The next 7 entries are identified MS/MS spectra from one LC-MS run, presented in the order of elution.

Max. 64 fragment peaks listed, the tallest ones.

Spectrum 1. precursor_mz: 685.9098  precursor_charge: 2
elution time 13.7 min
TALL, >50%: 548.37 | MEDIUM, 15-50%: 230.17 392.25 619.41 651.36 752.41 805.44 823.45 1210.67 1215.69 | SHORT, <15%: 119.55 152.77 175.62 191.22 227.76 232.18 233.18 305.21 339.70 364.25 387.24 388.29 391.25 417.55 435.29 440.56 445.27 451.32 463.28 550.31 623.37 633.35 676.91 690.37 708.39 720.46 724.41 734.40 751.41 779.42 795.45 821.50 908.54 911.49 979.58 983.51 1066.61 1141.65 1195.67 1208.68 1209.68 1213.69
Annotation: y1 +K(tmtpro) at 451.32, y2 +P at 548.37, y3 +A at 619.41, y4 +T at 720.46, y5 +T at 821.50, y6 +S at 908.54, y7 +A at 979.58, b1 +(tmtpro)-S at 392.25, b2 +A at 463.28, b3 +S at 550.31, b4 +T at 651.36, b5 +T at 752.41, b6 +A at 823.45, b2-18 at 445.27, b4-18 at 633.35, b5-18 at 734.40, b6-18 at 805.44, a1 at 364.25, a2 at 435.29, a4 at 623.37, a5 at 724.41, a6 at 795.45, parent-18^2 at 676.91, cleaved tag at 305.21
Leading candidate: (tmtpro)-SASTTAPK(tmtpro) [0.99]

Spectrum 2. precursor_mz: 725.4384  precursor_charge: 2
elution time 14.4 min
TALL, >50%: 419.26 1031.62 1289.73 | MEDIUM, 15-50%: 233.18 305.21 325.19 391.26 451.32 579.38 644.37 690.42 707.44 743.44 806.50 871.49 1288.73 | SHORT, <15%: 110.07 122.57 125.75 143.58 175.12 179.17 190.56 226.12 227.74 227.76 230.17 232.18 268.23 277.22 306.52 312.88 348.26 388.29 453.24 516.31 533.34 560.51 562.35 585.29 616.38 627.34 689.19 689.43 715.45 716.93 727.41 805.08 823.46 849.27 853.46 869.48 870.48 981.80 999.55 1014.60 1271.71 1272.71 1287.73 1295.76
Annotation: y1 +K(tmtpro) at 451.32, y2 +Q at 579.38, y3 +Q at 707.44, y4 +V at 806.50, y6 +PQ at 1031.62, b1 +(tmtpro)-N at 419.26, b2 +P at 516.31, b3 +Q at 644.37, b4 +V at 743.44, b5 +Q at 871.49, b6 +Q at 999.55, y2-17 at 562.35, y3-18 at 689.43, y3-17 at 690.42, y6-17 at 1014.60, b3-17 at 627.34, a1 at 391.26, a3 at 616.38, a4 at 715.45, parent-17^2 at 716.93, int. PQ at 226.12, int. PQV at 325.19, int. PQVQ at 453.24, cleaved tag at 305.21
Leading candidate: (tmtpro)-NPQVQQK(tmtpro) [0.99]

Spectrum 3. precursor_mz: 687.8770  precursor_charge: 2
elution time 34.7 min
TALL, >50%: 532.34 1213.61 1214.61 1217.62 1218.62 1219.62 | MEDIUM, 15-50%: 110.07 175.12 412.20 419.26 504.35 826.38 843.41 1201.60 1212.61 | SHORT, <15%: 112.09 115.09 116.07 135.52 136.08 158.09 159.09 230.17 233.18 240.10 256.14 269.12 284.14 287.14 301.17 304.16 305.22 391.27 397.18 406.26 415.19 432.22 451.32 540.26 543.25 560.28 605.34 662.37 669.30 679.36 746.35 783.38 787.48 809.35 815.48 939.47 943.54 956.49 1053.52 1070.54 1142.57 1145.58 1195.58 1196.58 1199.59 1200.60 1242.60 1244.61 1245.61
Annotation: y1 +R at 175.12, y2 +E at 304.16, y3 +Q at 432.22, y4 +Q at 560.28, y5 +W at 746.35, y6 +P at 843.41, y7 +L at 956.49, b1 +(tmtpro)-N at 419.26, b2 +L at 532.34, b4 +PW at 815.48, b5 +Q at 943.54, y1-17 at 158.09, y2-17 at 287.14, y3-17 at 415.19, y4-17 at 543.25, y6-17 at 826.38, y7-17 at 939.47, a1 at 391.27, a2 at 504.35, a4 at 787.48, parent-17^2 at 679.36, int. PWQ at 412.20, int. PWQQ at 540.26, int. PWQQE at 669.30, Imm-R-17 at 112.09, Imm-W at 159.09, cleaved tag at 305.22
Leading candidate: (tmtpro)-NLPWQQER [0.99]

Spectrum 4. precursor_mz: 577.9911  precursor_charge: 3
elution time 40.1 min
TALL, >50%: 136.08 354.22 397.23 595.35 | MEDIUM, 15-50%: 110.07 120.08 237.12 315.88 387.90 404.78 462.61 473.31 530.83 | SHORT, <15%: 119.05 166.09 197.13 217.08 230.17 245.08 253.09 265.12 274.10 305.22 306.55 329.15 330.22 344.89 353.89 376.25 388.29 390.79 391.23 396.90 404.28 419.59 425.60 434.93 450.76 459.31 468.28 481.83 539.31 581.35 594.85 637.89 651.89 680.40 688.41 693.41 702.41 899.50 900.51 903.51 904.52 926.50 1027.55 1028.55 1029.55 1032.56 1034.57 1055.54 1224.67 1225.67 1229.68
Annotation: y1 +F at 166.09, y2 +Y at 329.15, b1 +(tmtpro)-A at 376.25, b2^2 +K(tmtpro) at 404.78, b3^2 +H at 473.31, b4^2 +D at 530.83, b5^2 +E at 595.35, b6^2 +L at 651.89, b7^2 +T at 702.41, b7-18^2 at 693.41, int. DE-28 at 217.08, int. TY-28 at 237.12, int. DE at 245.08, int. HD at 253.09, int. TY at 265.12, Imm-H at 110.07, Imm-F at 120.08, Imm-Y at 136.08, cleaved tag at 305.22
Leading candidate: (tmtpro)-AK(tmtpro)HDELTYF [0.99]

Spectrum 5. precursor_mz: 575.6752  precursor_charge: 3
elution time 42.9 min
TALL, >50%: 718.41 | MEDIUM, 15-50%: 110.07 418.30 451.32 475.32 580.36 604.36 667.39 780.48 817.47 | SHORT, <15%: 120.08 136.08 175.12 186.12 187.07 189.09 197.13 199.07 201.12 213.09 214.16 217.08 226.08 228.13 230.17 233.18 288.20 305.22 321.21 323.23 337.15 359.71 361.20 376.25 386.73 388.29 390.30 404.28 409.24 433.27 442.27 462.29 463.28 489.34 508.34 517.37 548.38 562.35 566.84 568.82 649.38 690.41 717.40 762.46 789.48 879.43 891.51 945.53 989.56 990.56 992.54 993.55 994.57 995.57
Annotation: y1 +K(tmtpro) at 451.32, y2 +E at 580.36, y3 +S at 667.39, y4 +L at 780.48, b1 +(tmtpro)-I at 418.30, b2 +G at 475.32, b3 +E at 604.36, b4 +N at 718.41, b5 +V at 817.47, b6 +Q at 945.53, y2-18 at 562.35, y3-18 at 649.38, y5-17 at 891.51, a1 at 390.30, a4 at 690.41, a5 at 789.48, int. GE at 187.07, int. SE-28 at 189.09, int. SE-18 at 199.07, int. LS at 201.12, int. SE at 217.08, int. VQ at 228.13, cleaved tag at 305.22
Leading candidate: (tmtpro)-IGENVQLSEK(tmtpro) [0.99]

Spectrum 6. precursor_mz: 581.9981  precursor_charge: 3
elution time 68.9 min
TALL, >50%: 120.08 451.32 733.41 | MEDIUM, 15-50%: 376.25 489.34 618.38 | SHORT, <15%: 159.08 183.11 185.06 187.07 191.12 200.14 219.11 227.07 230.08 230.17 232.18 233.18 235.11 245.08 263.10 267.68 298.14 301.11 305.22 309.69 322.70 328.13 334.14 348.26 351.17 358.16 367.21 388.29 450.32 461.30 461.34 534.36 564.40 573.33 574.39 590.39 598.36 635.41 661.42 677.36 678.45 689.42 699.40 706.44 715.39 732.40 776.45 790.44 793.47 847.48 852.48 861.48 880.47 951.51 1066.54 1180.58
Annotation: y1 +K(tmtpro) at 451.32, y2 +I at 564.40, y3 +N at 678.45, y4 +D at 793.47, b1 +(tmtpro)-A at 376.25, b2 +L at 489.34, b3 +E at 618.38, b4 +D at 733.41, b5 +F at 880.47, b6 +A at 951.51, b7 +D at 1066.54, b8 +N at 1180.58, y3-17 at 661.42, y4-17 at 776.45, y5-17 at 847.48, b4-18 at 715.39, a1 at 348.26, a2 at 461.34, a3 at 590.39, a5 at 852.48, int. AD-28 at 159.08, int. AD at 187.07, int. FA-28 at 191.12, int. FA at 219.11, int. ED-18 at 227.07, int. DN at 230.08, int. DF-28 at 235.11, int. ED at 245.08, int. DF at 263.10, int. ADN at 301.11, int. DFA at 334.14, int. LED at 358.16, Imm-F at 120.08, cleaved tag at 305.22
Leading candidate: (tmtpro)-ALEDFADNIK(tmtpro) [0.99]

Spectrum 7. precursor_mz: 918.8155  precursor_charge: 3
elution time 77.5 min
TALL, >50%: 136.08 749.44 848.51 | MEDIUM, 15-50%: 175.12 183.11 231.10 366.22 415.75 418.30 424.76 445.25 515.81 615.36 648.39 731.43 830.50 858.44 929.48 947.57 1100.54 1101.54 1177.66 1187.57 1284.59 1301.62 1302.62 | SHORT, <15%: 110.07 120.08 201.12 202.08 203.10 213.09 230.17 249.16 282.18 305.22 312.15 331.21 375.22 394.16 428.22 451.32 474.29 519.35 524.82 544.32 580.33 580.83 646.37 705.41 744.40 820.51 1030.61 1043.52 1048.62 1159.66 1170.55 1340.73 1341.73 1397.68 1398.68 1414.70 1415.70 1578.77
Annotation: y1 +R at 175.12, y3 +GV at 331.21, y4 +N at 445.25, y5 +V at 544.32, y6 +A at 615.36, y7 +E at 744.40, y8 +N at 858.44, y9 +A at 929.48, y10 +N at 1043.52, y11 +G at 1100.54, y12 +S at 1187.57, y13 +N at 1301.62, y14 +L at 1414.70, b1 +(tmtpro)-L at 418.30, b2 +T at 519.35, b3 +E at 648.39, b4 +T at 749.44, b5 +V at 848.51, b6 +V at 947.57, b7 +T at 1048.62, b8 +E at 1177.66, b9 +Y at 1340.73, y4-17 at 428.22, y12-17 at 1170.55, y13-17 at 1284.59, y14-17 at 1397.68, b4-18 at 731.43, b5-18 at 830.50, b7-18 at 1030.61, b8-18 at 1159.66, a5 at 820.51, int. TV-18 at 183.11, int. TV at 201.12, int. NS at 202.08, int. TE-28 at 203.10, int. TE-18 at 213.09, int. TE at 231.10, int. TEY at 394.16, Imm-Y at 136.08, cleaved tag at 305.22, y11+i at 1101.54, y13+i at 1302.62, b9+i at 1341.73, y14-17+i at 1398.68, y14+i at 1415.70
Leading candidate: (tmtpro)-LTETVVTEYLNSGNANEAVNGVR [0.99]

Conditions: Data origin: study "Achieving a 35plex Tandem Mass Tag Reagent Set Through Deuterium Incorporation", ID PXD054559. The sample derives from Homo sapiens. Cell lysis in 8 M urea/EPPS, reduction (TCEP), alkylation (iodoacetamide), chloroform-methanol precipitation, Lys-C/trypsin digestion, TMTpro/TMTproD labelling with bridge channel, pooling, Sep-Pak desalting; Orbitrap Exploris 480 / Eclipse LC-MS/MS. Conditions of this sample: material: cells. Enzyme: trypsin. Fragmentation method: HCD.